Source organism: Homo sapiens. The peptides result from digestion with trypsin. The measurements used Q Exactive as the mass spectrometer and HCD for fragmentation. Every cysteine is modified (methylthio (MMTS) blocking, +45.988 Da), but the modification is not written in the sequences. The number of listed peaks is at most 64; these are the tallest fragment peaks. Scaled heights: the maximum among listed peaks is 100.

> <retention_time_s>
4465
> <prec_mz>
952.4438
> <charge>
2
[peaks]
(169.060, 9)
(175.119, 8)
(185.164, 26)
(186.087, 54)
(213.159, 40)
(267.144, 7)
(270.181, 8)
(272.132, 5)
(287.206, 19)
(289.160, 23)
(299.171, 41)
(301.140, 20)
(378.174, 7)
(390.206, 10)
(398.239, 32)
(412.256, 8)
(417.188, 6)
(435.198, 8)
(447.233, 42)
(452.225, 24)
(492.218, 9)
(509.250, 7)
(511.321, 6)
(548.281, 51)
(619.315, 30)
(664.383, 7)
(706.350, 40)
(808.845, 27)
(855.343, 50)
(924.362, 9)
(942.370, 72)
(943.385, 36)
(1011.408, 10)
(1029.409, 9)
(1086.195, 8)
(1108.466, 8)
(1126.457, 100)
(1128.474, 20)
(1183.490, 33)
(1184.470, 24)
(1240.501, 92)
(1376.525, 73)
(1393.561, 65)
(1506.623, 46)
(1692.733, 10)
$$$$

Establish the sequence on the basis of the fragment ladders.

The precursor, m/z 952.4438 with charge state 2+, has neutral mass 1902.873 Da.

y ions: C-terminus first, starting mass water plus a proton (19.018):
y1 175.119: +156.101 = R
y2 289.160: +114.041 = N
y3 390.206: +101.046 = T
y4 447.233: +57.027 = G
y5 548.281: +101.048 = T
y6 619.315: +71.034 = A
y7 706.350: +87.035 = S
y8 855.343: +148.993 = C(+45.99)
y9 942.370: +87.027 = S
y10 1029.409: +87.039 = S
y11 1126.457: +97.048 = P
y12 1183.490: +57.033 = G
y13 1240.501: +57.011 = G
y14 1393.561: +153.060 = H(+15.99)
Last y -> MH+ (whole peptide): 510.32 = an unread stretch

b ladder, starting at 1.007 for a proton, read from the N-terminus:
b2 213.159: +212.152 = possibly L/I + V (order not shown)
b3 270.181: +57.022 = G
b4 398.239: +128.058 = Q
b5 511.321: +113.082 = L/I
b6 664.383: +153.062 = H(+15.99)

Reading, N- to C-terminus: <212.152>GQLH[Oxidation]GGPSSCSATGTNR (unresolved stretches are given as masses). L = Leu or Ile.

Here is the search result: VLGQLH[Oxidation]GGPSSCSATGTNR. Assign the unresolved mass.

Gap 212.152 -> VL (212.152)
Calculated mass 1902.868 Da; observed 1902.873 Da.

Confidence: 90%
Fragment matches:
  175.119 y1
  289.160 y2
  390.206 y3
  447.233 y4
  548.281 y5
  619.315 y6
  706.350 y7
  855.343 y8
  942.370 y9
  1029.409 y10
  1126.457 y11
  1183.490 y12
  1240.501 y13
  1393.561 y14
  1506.623 y15
  213.159 b2
  270.181 b3
  398.239 b4
  511.321 b5
  664.383 b6
  272.132 y2-17
  924.362 y9-18
  1011.408 y10-18
  1108.466 y11-18
  1376.525 y14-17
  808.845 y16-18(2+)
  185.164 a2
  186.087 GQ internal
  267.144 LH[Oxidation] internal
  299.171 LGQ internal
  412.256 LGQL internal
  452.225 GQLH[Oxidation] internal